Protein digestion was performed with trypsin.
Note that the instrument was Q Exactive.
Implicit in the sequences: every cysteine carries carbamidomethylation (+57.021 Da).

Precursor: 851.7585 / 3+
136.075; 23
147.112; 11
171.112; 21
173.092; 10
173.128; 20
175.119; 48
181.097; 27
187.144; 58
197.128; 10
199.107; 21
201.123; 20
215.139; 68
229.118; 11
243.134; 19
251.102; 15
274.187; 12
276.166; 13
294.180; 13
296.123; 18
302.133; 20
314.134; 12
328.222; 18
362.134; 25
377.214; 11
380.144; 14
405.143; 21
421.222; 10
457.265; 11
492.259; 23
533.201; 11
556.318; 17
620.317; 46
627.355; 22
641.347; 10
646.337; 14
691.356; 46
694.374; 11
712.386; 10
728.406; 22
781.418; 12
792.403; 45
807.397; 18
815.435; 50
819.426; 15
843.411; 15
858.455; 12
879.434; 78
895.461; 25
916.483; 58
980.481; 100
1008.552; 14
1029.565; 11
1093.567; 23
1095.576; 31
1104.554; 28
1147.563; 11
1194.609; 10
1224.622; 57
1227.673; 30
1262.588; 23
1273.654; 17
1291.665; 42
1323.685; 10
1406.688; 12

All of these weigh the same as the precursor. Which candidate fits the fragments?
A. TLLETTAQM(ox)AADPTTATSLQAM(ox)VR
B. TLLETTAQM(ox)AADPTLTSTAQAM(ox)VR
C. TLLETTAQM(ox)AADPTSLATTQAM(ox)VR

Selected: B, TLLETTAQM(ox)AADPTLTSTAQAM(ox)VR.

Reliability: 0.99
Fragment assignments:
mz,ion
171.112,int PT-28
173.092,int TA
175.119,y1
181.097,int PT-18
187.144,a2
197.128,b2-18
199.107,int PT
215.139,b2
243.134,int LE
274.187,y2
296.123,int DPT-18
314.134,int DPT
328.222,b3
405.143,int M(ox)AAD
421.222,y3
457.265,b4
492.259,y4
556.318,y5-64
620.317,y5
627.355,y6-64
641.347,b6-18
646.337,y12(2+)
691.356,y6
712.386,b7-18
728.406,y7-64
792.403,y7
815.435,y8-64
858.455,b8
879.434,y8
916.483,y9-64
980.481,y9
1029.565,y10-64
1093.567,y10
1147.563,b11
1194.609,y11
1227.673,y12-64
1262.588,b12
1273.654,y12-18
1291.665,y12
1406.688,y13